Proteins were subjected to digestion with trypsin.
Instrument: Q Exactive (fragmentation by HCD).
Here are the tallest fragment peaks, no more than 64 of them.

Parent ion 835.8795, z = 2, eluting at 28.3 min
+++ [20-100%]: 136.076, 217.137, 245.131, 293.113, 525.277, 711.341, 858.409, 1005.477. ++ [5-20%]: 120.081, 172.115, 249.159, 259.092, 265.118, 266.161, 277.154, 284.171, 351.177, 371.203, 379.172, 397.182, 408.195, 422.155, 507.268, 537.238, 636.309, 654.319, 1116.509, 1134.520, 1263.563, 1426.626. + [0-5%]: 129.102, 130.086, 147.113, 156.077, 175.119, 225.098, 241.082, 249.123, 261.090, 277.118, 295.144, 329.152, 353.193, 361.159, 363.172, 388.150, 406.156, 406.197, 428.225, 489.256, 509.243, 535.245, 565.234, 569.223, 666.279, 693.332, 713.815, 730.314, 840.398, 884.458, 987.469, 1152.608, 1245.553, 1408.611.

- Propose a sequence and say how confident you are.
  MLYEEFFGEPGSHK
ID confidence: almost certain

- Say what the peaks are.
  - 147.113: y1
- 284.171: y2
- 371.203: y3
- 428.225: y4
- 525.277: y5
- 654.319: y6
- 711.341: y7
- 858.409: y8
- 1005.477: y9
- 1134.520: y10
- 1263.563: y11
- 1426.626: y12
- 713.815: y12(2+)
- 245.131: b2
- 408.195: b3
- 537.238: b4
- 666.279: b5
- 129.102: y1-H2O
- 130.086: y1-NH3
- 266.161: y2-H2O
- 353.193: y3-H2O
- 507.268: y5-H2O
- 636.309: y6-H2O
- 693.332: y7-H2O
- 840.398: y8-H2O
- 987.469: y9-H2O
- 1116.509: y10-H2O
- 1245.553: y11-H2O
- 1408.611: y12-H2O
- 217.137: a2
- 509.243: a4
- 225.098: SH internal
- 241.082: EE-H2O internal
- 249.123: EF-CO internal
- 249.159: LY-CO internal
- 259.092: EE internal
- 265.118: YE-CO internal
- 277.118: EF internal
- 277.154: LY internal
- 293.113: YE internal
- 295.144: FF internal
- 379.172: PGSH internal
- 406.197: LYE internal
- 422.155: YEE internal
- 569.223: YEEF internal
- 120.081: immonium F
- 136.076: immonium Y